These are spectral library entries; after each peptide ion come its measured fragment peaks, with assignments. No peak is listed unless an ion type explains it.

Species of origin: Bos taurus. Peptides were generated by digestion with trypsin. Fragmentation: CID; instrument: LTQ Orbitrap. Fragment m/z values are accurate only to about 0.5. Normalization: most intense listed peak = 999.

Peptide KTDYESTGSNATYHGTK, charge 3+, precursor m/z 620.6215
389.49 187 y7^2
442.44 320 y4
628.37 273 b12^2
637.33 220 b5
706.42 999 y6
777.60 551 y7
857.81 447 b16^2
866.78 800 y16^2
891.46 445 y8
Match probability: 99%

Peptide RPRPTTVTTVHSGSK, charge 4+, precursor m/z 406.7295
258.05 85 y5^2
378.15 117 y4
506.00 148 b9^2
515.49 999 y5
555.61 206 b10^2
Match probability: 95%

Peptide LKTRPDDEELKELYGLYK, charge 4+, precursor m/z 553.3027
563.95 93 y9^2
643.38 141 y5
657.35 999 y16^3
663.67 89 b11^2
683.99 121 y11-H2O^2
699.87 390 y17^3
756.60 118 y6
894.71 86 b15^2
951.15 64 b16^2
Match probability: 90%